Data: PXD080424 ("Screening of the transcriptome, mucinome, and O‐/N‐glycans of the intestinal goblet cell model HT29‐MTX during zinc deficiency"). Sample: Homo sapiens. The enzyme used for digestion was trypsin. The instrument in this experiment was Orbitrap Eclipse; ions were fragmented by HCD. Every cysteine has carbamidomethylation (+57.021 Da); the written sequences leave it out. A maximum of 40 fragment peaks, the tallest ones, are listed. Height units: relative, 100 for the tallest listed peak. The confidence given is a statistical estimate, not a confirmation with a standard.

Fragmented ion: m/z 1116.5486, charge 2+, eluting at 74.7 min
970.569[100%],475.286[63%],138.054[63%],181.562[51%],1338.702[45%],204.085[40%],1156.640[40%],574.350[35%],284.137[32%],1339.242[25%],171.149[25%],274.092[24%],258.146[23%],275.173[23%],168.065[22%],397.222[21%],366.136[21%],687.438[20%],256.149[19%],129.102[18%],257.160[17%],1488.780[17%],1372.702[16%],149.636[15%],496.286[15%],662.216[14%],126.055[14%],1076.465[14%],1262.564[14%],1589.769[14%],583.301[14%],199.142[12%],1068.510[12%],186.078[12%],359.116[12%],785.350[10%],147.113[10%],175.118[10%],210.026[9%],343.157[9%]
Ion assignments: 147.113 = y1 +K, 275.173 = y2 +Q, 475.286 = y4 +SI, 574.350 = y5 +V, 687.438 = y6 +I, 970.569 = y8 +PW, 1156.640 = y9 +W, 1372.702 = y11 +SE, 199.142 = b2 +VV, 129.102 = y1-H2O, 257.160 = y2-H2O, 258.146 = y2-NH3, 171.149 = a2, 343.157 = internal-VGGE, 359.116 = internal-GGED, 397.222 = internal-PWI, 583.301 = internal-WPWI
Hits:
1) VVGGEDSTDSEWPWIVSIQK 0.90
Share of listed intensity explained: 47% | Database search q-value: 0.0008 | Protein: Brain-specific serine protease 4 (PRSS22, Q9GZN4) | Position in protein: 50-69 | Protein's organism: Homo sapiens | Neutral mass: 2231.083 Da | Order not fixed by the main ion series: G3-D9, S10-E11, P13-W14, S17-I18